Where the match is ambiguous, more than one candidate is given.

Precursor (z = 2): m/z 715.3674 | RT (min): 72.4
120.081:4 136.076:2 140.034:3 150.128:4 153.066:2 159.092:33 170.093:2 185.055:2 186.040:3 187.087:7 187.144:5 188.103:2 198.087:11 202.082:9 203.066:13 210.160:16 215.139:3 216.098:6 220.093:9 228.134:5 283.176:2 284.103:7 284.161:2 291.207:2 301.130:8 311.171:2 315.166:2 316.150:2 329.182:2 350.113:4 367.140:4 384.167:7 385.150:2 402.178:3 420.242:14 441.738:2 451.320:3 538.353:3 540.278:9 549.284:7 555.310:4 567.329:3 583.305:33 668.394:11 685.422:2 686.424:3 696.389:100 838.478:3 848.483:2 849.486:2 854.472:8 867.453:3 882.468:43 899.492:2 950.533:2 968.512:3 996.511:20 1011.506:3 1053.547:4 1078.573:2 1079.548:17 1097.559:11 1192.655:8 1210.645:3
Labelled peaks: y2 220.093; b1 420.242; b2 583.305; b3 696.389; b4 882.468; b5 996.511; b6 1097.559; b7 1210.645; y2-18 202.082; y2-17 203.066; y3-18 315.166; y3-17 316.150; b6-18 1079.548; a2 555.310; a3 668.394; a4 854.472; a5 968.512; int(TL-28) 187.144; int(NT-28) 188.103; int(NT-18) 198.087; int(TL) 215.139; int(NT) 216.098; int(LN) 228.134; int(WN) 301.130; int(NTL-18) 311.171; int(NTL) 329.182; int(WNT-18) 384.167; int(WNT) 402.178; immonium Y 136.076; immonium W 159.092
Call: (tmtpro)-DYIWNTLNS - 99%
Elemental formula: C59[13C]7H97N13[15N]2O20
Calculated mass: 1428.7210 Da
Precursor mass error: -0.5 ppm
Backbone bonds with an ion: 7 of 8
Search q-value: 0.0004
From protein: Citrate synthase, mitochondrial (Cs, Q9CZU6)
Protein's organism: Mus musculus
Cleavage: one end was not made by the enzyme

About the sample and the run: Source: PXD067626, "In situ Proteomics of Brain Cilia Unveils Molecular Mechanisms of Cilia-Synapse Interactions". Sample origin: Mus musculus. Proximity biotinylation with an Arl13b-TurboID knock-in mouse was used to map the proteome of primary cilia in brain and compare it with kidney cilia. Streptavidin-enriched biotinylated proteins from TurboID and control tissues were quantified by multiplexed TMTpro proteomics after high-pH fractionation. Experimental condition: extract: streptavidin-enriched biotinylated proteins; fraction: fraction 7. Digestion was done with trypsin. The fragmentation method was HCD.